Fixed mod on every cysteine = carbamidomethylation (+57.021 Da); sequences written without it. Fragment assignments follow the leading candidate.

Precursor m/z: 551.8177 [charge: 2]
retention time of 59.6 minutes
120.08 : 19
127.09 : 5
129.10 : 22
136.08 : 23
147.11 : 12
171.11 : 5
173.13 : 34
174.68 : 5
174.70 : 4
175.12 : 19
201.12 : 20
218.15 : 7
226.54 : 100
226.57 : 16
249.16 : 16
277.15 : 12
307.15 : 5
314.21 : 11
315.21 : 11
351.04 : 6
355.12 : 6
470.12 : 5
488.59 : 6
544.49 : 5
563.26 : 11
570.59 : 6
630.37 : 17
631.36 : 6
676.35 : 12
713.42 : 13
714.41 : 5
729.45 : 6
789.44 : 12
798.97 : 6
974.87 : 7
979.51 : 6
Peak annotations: 147.11 y1+ +K, 307.15 y2+ +C, 563.26 y5+ +AAN, 676.35 y6+ +L, 789.44 y7+ +L, 201.12 b2+ +SL, 314.21 b3+ +L, 129.10 y1-H2O+, 173.13 a2+
Likeliest peptide: SLLLLAANCK (very strong)
PTMs: only the fixed ones; Molecular formula: C48H87N13O14S; Calculated monoisotopic mass: 1101.6216 Da; Source protein: Adenylyl cyclase-associated protein (FOMPIDRAFT_1110430, S8ETS5); Neutral mass: 1101.621 Da; Stretches of unproven order: S1-L2, A6-N8

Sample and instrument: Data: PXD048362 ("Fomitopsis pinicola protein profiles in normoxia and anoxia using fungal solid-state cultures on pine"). The sample under study is from Fomitopsis pinicola. The digesting enzyme was trypsin. Spectra were acquired on Orbitrap Exploris 480.